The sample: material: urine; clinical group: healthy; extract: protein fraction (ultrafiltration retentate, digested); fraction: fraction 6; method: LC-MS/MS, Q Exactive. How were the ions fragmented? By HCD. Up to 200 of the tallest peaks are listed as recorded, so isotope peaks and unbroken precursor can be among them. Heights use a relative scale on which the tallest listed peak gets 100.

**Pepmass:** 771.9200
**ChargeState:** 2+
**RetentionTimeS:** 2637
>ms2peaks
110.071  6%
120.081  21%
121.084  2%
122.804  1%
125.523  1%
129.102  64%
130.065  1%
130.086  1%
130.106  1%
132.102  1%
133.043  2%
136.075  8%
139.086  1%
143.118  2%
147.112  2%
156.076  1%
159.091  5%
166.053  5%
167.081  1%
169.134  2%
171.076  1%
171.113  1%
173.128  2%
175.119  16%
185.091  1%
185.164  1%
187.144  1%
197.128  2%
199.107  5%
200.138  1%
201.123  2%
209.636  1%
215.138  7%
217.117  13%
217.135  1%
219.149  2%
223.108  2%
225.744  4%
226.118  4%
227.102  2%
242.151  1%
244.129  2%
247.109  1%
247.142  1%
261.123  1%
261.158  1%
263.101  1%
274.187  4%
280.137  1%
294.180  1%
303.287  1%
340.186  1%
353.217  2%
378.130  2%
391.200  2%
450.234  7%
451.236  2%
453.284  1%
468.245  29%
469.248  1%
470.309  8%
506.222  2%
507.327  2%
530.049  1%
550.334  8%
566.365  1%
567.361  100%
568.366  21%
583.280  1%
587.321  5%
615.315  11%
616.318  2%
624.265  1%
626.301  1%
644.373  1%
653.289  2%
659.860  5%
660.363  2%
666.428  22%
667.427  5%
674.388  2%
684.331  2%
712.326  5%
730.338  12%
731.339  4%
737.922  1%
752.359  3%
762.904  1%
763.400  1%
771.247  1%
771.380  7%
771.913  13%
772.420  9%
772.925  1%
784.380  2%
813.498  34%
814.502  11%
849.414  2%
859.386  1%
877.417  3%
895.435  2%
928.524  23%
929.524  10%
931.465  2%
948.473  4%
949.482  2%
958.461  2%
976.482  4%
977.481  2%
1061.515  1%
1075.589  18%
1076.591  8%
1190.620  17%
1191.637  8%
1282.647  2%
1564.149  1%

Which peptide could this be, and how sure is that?
(-17.03)-QLKDFDFVPPVVR (near certain)

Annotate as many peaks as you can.
120.08 imm. F
121.08 imm. F iso1
175.12 y1+
197.13 a2+
219.15 int(FV-CO)
244.13 int(KD)
247.14 int(FV)
263.10 int(DF)
274.19 y2+
294.18 int(VPP)
353.22 b3+
378.13 int(DFD)
391.20 int(KDF)
450.23 b4-H2O+
451.24 b4-H2O+ iso1
453.28 y4-NH3+
468.25 b4+
469.25 b4+ iso1
470.31 y4+
506.22 int(KDFD)
550.33 y5-NH3+
567.36 y5+
568.37 y5+ iso1
587.32 a5+
615.32 b5+
616.32 b5+ iso1
659.86 y11++
660.36 y11++ iso1
666.43 y6+
667.43 y6+ iso1
712.33 b6-H2O+
730.34 b6+
731.34 b6+ iso1
763.40 precursor-NH3++
813.50 y7+
814.50 y7+ iso1
928.52 y8+
929.52 y8+ iso1
958.46 b8-H2O+
976.48 b8+
977.48 b8+ iso1
1075.59 y9+
1076.59 y9+ iso1
1190.62 y10+

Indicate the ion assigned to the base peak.
m/z: 567.361 | Ion: y5+ | Description: the last 5 residues (PPVVR), charge 1+